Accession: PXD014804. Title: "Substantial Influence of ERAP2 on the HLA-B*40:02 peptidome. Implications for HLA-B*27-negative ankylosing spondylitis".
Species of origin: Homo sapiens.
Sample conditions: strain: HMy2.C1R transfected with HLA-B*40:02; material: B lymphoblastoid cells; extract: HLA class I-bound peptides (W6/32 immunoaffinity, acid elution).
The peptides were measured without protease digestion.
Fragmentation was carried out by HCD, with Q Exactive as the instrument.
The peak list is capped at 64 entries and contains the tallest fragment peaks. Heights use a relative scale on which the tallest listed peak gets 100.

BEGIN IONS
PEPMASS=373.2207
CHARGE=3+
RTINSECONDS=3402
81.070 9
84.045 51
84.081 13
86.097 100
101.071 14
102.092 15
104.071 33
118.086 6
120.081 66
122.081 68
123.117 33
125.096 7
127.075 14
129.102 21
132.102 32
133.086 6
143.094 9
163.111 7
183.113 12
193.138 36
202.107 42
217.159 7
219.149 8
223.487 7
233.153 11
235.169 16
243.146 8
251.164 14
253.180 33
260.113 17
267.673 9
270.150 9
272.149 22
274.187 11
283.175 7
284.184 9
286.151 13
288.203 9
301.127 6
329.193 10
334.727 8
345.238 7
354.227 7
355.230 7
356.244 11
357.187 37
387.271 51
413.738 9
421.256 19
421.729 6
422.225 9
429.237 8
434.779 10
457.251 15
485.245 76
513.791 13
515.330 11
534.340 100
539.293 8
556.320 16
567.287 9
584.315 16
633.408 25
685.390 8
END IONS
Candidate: REAQVFVRL
ID confidence: firm, 99%
Alternatives: none in contention
Calculated monoisotopic mass: 1116.6404 Da
Precursor error: -0.1 ppm
Matched intensity: 50%
Backbone bonds with an ion: 7 of 8
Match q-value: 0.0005
Protein: Protein unc-13 homolog D (UNC13D, Q70J99)
Position in protein: 1065-1073
Taxon: Homo sapiens
Neutral mass: 1116.640 Da
Stretches of unproven order: R1-E2
Peak labels:
84.045,immonium E-H2O
86.097,immonium L/I
101.071,immonium Q
120.081,immonium F
132.102,y1
267.673,y4(2+)
286.151,b2
288.203,y2
329.193,a3
357.187,b3
387.271,y3
457.251,a4
485.245,b4
534.340,y4
556.320,a5
567.287,b5-NH3
584.315,b5
633.408,y5